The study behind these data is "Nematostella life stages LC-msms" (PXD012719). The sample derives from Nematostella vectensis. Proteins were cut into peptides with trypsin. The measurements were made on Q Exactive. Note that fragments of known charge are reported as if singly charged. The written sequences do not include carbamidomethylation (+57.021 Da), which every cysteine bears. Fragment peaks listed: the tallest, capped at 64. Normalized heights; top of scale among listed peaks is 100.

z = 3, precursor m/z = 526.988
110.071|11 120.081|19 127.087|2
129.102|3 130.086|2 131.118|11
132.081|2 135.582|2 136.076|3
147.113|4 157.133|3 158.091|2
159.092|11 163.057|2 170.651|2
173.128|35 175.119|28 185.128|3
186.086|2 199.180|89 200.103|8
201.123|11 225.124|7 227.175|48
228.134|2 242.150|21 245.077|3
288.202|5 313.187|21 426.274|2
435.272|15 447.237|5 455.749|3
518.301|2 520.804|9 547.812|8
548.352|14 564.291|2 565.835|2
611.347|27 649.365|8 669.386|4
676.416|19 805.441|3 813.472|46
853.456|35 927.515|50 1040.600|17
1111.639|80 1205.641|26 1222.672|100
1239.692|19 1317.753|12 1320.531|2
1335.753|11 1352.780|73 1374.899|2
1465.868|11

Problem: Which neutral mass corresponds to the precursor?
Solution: Multiplying (m/z − 1.00728) by 3 gives a neutral mass of 1577.942 Da.

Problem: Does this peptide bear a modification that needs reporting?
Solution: No modification to report.

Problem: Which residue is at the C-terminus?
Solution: That is arginine (R).

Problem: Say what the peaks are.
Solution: 175.12 (y1+); 288.20 (y2+); 435.27 (y3+); 548.35 (y4+); 676.42 (y5+); 813.47 (y6+); 927.52 (y7+); 1040.60 (y8+); 520.80 (y8++); 1111.64 (y9+); 1239.69 (y10+); 1352.78 (y11+); 1465.87 (y12+); 227.18 (b2+); 158.09 (y1-NH3+); 455.75 (y7-NH3++); 547.81 (y9-NH3++); 1222.67 (y10-NH3+); 1335.75 (y11-NH3+); 199.18 (a2+); 157.13 (int AL-CO); 185.13 (int AL); 200.10 (int QA); 228.13 (int LN); 242.15 (int IQ); 313.19 (int IQA); 426.27 (int LIQA); 110.07 (immonium H); 120.08 (immonium F)

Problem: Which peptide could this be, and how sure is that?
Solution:
- LLIQALNHQLFIR | high, 99%

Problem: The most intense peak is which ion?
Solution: For m/z 1222.672, the assignment is y10-NH3+: the last 10 residues (QALNHQLFIR), charge 1+ after loss of ammonia.

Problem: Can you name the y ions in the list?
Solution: y1, y2, y3, y4, y5, y6, y7, y8, y9, y10, y11 and y12.

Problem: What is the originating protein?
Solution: Spectrin beta chain (NEMVEDRAFT_v1g165235, A7S1C0), residues 1144 to 1156.